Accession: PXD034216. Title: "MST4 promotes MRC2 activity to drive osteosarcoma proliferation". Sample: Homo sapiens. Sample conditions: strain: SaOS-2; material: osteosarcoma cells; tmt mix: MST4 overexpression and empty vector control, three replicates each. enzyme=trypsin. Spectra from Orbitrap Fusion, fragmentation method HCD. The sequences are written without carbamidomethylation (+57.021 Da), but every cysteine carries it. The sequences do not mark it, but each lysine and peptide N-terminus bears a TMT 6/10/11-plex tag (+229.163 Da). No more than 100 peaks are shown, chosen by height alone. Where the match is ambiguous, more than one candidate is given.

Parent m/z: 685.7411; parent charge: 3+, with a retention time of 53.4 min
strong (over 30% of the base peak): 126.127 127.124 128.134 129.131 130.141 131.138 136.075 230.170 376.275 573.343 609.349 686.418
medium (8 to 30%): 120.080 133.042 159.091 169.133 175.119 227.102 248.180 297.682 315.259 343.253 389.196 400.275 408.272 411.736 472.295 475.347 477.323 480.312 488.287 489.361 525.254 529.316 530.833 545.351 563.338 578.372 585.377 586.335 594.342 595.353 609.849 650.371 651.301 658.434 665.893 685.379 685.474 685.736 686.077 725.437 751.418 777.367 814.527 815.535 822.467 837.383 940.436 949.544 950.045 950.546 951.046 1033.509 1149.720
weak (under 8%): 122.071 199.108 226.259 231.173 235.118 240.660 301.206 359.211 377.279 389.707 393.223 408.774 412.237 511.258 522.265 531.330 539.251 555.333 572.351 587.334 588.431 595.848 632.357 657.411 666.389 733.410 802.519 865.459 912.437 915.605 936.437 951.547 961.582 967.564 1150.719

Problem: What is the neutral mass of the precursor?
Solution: Take the m/z, subtract 1.00728, multiply what remains by 3, and you get 2054.201 Da.

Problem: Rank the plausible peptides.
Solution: LKDCIELFTTK, probability 0.99

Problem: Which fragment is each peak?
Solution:
imm. F 120.080
reporter 126.127
reporter 127.124
reporter 128.134
reporter 129.131
reporter 130.141
reporter 131.138
imm. C(cam) 133.042
cleaved tag 230.170
cleaved tag 13C 231.173
a1 315.259
b1 343.253
y1 376.275
y1 13C 377.279
b3^2 408.272
b3^2 13C 408.774
y2 477.323
b4^2 488.287
y3 578.372
b6^2 609.349
b6^2 13C 609.849
b7^2 665.893
b7^2 13C 666.389
p^3 685.736
p^3 13C 686.077
y4 725.437
y6-18 949.544
y6-18 13C 950.546
y6-18 13C2 951.547
y6 967.564

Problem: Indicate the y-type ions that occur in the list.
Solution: y1, y2, y3, y4 and y6.

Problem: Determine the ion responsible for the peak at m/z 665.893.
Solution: The peak at m/z 665.893 is b7^2: the first 7 residues (LKDCIEL), charge 2+.

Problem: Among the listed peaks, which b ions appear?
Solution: b1, b3, b4, b6 and b7.

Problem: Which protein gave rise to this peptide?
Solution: Ubiquitin carboxyl-terminal hydrolase 15 (USP15, Q9Y4E8), residues 788 to 798.